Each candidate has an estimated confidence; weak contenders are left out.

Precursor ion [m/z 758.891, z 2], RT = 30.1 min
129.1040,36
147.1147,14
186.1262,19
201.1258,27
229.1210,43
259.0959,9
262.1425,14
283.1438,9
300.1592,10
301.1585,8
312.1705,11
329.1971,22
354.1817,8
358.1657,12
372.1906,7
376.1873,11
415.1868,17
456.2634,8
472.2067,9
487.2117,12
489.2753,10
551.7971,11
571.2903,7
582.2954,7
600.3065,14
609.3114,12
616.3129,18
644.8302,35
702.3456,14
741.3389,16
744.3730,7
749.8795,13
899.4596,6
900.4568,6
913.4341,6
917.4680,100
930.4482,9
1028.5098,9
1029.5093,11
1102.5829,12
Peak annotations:
m/z 147.11: y1 +K
m/z 262.14: y2 +D
m/z 376.19: y3 +N
m/z 489.28: y4 +L
m/z 917.47: y8
m/z 1102.58: y10 +GK
m/z 551.80: y10^2
m/z 609.31: y11^2 +N[+0.9840]
m/z 644.83: y12^2 +A
m/z 702.35: y13^2 +D
m/z 229.12: b2 +LD
m/z 300.16: b3 +A
m/z 415.19: b4 +N[+0.9840]
m/z 472.21: b5 +G
m/z 600.31: b6 +K
m/z 899.46: b9 +PTT
m/z 1028.51: b10 +E
m/z 129.10: y1-18
m/z 582.30: b6-18
m/z 201.13: a2
m/z 749.88: prec-18^2
m/z 186.13: GK internal
m/z 372.19: AN[+0.9840]GK internal
m/z 900.46: b9+i
m/z 1029.51: b10+i
Proposed sequence: LDAN[+0.9840]GKPTTELNDK
Match confidence: 0.99
Alternative assignments: none found
Mods: deamidation on N4
Elemental formula: C63H105N17O26
Theoretical neutral mass: 1515.7417 Da
Explained intensity: 74%
Bond coverage: 11 of 13
Observed mass: 1515.767 Da
Order not fixed by the main ion series: P7-T9

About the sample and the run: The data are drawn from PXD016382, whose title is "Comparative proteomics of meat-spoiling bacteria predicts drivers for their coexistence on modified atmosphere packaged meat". Conditions of this sample: material: bacterial cells; medium: meat simulation medium; time: exponential growth phase. Enzyme used for proteolysis: trypsin. The instrument was Q Exactive HF-X, and the fragmentation method was HCD.